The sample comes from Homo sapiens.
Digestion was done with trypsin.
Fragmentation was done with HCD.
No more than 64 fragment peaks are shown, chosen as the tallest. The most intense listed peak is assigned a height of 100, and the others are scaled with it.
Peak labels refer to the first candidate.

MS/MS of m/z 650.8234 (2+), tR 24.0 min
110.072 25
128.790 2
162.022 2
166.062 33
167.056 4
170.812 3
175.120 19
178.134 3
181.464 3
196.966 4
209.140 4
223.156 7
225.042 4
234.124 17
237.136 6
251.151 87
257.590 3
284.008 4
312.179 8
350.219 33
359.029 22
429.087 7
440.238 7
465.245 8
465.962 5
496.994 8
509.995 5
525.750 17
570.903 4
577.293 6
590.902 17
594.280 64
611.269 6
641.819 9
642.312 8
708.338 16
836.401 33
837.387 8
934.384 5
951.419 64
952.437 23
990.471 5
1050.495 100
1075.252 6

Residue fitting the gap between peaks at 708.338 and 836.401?
The interval measures 128.063 and matches glutamine (Q), residue mass 128.059.

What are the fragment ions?
- y1, 175.120
- y2, 312.179
- y3, 440.238
- y4, 577.293
- y5, 708.338
- y6, 836.401
- y7, 951.419
- y8, 1050.495
- y8^2, 525.750
- y9^2, 594.280
- b2, 251.151
- b3, 350.219
- b4, 465.245
- a2, 223.156
- precursor-18^2, 641.819
- precursor-17^2, 642.312
- int HV-28, 209.140
- int HV, 237.136
- imm H, 110.072

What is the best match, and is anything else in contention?
IHVDQMHQHR (0.99)

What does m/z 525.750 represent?
m/z 525.750 is due to y8^2, that is, the last 8 residues (VDQMHQHR), charge 2+.